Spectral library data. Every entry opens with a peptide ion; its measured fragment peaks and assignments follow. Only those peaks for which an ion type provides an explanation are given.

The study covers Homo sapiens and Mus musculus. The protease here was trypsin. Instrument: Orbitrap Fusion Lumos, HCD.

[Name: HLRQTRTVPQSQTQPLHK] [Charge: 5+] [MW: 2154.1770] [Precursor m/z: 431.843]
| mass | int % | annotation |
| :-: | :-: | :-: |
| 247.659 | 11 | y4++ |
| 251.151 | 10 | b2 |
| 266.162 | 22 | y2-H2O |
| 284.173 | 42 | y2 |
| 331.531 | 16 | b8+++ |
| 348.204 | 19 | int(PLH) |
| 363.882 | 22 | b9+++ |
| 406.569 | 60 | b10+++ |
| 435.581 | 40 | b11+++ |
| 476.300 | 10 | y4-H2O |
| 494.311 | 100 | y4 |
| 496.793 | 54 | b8++ |
| 511.950 | 12 | b13+++ |
| 605.344 | 21 | y5-NH3 |
| 609.349 | 97 | b10++ |
| 643.860 | 32 | b11-H2O++ |
| 652.866 | 39 | b11++ |
| 716.895 | 36 | b12++ |
END
Posterior probability: 99%

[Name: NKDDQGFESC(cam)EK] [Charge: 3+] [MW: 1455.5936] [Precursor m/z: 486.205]
| mass | int % | annotation |
| :-: | :-: | :-: |
| 147.113 | 17 | y1 |
| 243.146 | 10 | b2 |
| 258.145 | 14 | y2-H2O |
| 277.120 | 14 | int(FE) |
| 394.174 | 12 | b7-H2O++ |
| 436.187 | 16 | y3 |
| 473.203 | 14 | b4 |
| 523.220 | 88 | y4 |
| 634.252 | 47 | y5-H2O |
| 641.255 | 26 | b6-NH3 |
| 652.263 | 100 | y5 |
| 658.280 | 37 | b6 |
| 799.331 | 20 | y6 |
| 856.352 | 29 | y7 |
END
Posterior probability: 99%